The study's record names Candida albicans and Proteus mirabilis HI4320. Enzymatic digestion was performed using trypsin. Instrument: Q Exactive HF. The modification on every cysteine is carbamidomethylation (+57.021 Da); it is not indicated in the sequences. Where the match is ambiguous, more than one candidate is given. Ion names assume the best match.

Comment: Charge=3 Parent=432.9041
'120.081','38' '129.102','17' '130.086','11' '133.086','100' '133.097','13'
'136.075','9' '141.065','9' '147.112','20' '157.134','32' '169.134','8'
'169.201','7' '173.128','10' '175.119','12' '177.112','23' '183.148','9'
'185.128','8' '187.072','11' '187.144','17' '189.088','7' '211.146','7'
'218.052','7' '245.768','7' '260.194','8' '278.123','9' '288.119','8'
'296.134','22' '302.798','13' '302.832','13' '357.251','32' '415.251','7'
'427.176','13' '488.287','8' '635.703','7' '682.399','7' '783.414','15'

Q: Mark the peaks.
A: 147.112: y1 +K; 260.194: y2 +L; 357.251: y3 +P; 488.287: y4 +M; 783.414: y7 +ASH; 185.128: b2 +LA; 129.102: y1-18; 130.086: y1-17; 157.134: a2; 278.123: ASH-18 internal; 288.119: ADT internal; 296.134: ASH internal; 427.176: ASHM internal

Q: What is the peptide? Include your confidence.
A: LADTIASHMPLK
Confidence in the match: 0.99

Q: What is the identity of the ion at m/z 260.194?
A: m/z 260.194 is labelled y2, which refers to the last 2 residues (LK), charge 1+.